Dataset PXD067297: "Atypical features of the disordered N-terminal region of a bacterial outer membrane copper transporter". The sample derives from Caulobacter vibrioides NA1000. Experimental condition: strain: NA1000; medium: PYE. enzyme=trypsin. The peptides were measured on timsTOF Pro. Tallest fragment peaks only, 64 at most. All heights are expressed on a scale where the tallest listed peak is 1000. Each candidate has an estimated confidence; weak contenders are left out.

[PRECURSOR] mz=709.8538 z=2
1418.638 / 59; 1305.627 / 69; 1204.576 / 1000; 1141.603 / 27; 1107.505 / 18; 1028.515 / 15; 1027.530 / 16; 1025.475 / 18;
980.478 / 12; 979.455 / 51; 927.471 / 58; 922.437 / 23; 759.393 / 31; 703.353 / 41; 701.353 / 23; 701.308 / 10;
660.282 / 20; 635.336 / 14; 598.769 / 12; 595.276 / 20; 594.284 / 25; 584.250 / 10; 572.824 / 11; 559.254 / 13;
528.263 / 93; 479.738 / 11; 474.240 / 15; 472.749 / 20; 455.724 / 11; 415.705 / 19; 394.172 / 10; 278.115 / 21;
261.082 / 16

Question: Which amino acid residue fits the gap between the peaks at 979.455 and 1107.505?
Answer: The interval measures 128.050 and matches glutamine (Q), residue mass 128.059.

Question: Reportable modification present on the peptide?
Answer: None to report.

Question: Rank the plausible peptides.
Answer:
#1 ITPQGYREPVQM (firm)

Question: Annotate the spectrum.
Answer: y2 = 278.115; y4 = 474.240; y10-NH3(2+) = 594.284; b11(2+) = 635.336; precursor-NH3(2+) = 701.353; y6 = 759.393; y7 = 922.437; b8-H2O = 927.471; y8 = 979.455; y9 = 1107.505; b10 = 1141.603; y10 = 1204.576; y11 = 1305.627

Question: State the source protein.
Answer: TonB-dependent receptor (CCNA_00858, A0A0H3C6P3), residues 650 to 661.

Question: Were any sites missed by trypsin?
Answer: The number of missed sites is 1: after R7.